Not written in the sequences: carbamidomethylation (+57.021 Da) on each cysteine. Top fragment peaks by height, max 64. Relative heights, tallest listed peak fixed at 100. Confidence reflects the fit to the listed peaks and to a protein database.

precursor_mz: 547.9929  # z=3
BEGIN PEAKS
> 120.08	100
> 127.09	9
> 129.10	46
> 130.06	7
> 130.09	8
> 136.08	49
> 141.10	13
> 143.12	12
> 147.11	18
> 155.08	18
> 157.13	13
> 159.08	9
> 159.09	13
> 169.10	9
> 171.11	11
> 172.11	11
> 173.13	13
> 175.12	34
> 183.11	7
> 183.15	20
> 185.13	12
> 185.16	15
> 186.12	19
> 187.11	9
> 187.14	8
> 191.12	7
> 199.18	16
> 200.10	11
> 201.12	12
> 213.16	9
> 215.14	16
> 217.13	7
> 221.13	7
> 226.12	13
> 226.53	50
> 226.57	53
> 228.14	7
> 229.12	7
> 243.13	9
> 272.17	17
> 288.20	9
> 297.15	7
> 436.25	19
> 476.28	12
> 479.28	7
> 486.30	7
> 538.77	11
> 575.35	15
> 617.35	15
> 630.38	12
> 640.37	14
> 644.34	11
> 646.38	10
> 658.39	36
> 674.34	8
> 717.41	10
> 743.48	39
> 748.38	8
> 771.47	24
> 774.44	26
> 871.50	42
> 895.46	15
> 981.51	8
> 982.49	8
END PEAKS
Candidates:
1) RTLLSSIPGAAVTSIR (99%)
Modifications: none; Elemental formula: C71H128N22O22; Monoisotopic mass: 1640.9574 Da; Precursor error: -0.3 ppm; Intensity explained: 31%; Cleavages seen: 10 of 15; Observed mass: 1640.957 Da
Peaks accounted for:
BEGIN PEAKS
> 120.08	100 [unassigned]
> 127.09	9 [unassigned]
> 129.10	46 [unassigned]
> 130.06	7 [unassigned]
> 130.09	8 [unassigned]
> 136.08	49 [unassigned]
> 141.10	13 [unassigned]
> 143.12	12 [unassigned]
> 147.11	18 [unassigned]
> 155.08	18 [unassigned]
> 157.13	13 [unassigned]
> 159.08	9 [unassigned]
> 159.09	13 [unassigned]
> 169.10	9 [unassigned]
> 171.11	11 [unassigned]
> 172.11	11 [unassigned]
> 173.13	13 [unassigned]
> 175.12	34 [y1+]
> 183.11	7 [unassigned]
> 183.15	20 [unassigned]
> 185.13	12 [unassigned]
> 185.16	15 [unassigned]
> 186.12	19 [b3++]
> 187.11	9 [unassigned]
> 187.14	8 [unassigned]
> 191.12	7 [unassigned]
> 199.18	16 [unassigned]
> 200.10	11 [int(GAA)]
> 201.12	12 [unassigned]
> 213.16	9 [unassigned]
> 215.14	16 [unassigned]
> 217.13	7 [unassigned]
> 221.13	7 [unassigned]
> 226.12	13 [int(PGA)]
> 226.53	50 [unassigned]
> 226.57	53 [unassigned]
> 228.14	7 [unassigned]
> 229.12	7 [unassigned]
> 243.13	9 [unassigned]
> 272.17	17 [unassigned]
> 288.20	9 [y2+]
> 297.15	7 [int(PGAA)]
> 436.25	19 [y9++]
> 476.28	12 [y4+]
> 479.28	7 [unassigned]
> 486.30	7 [unassigned]
> 538.77	11 [unassigned]
> 575.35	15 [y5+]
> 617.35	15 [unassigned]
> 630.38	12 [unassigned]
> 640.37	14 [b6-H2O+]
> 644.34	11 [unassigned]
> 646.38	10 [y6+]
> 658.39	36 [b6+]
> 674.34	8 [unassigned]
> 717.41	10 [y7+]
> 743.48	39 [a7+]
> 748.38	8 [unassigned]
> 771.47	24 [b7+]
> 774.44	26 [y8+]
> 871.50	42 [y9+]
> 895.46	15 [unassigned]
> 981.51	8 [unassigned]
> 982.49	8 [unassigned]
END PEAKS

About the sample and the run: The proteins had been digested by trypsin. The instrument was Orbitrap Exploris 480.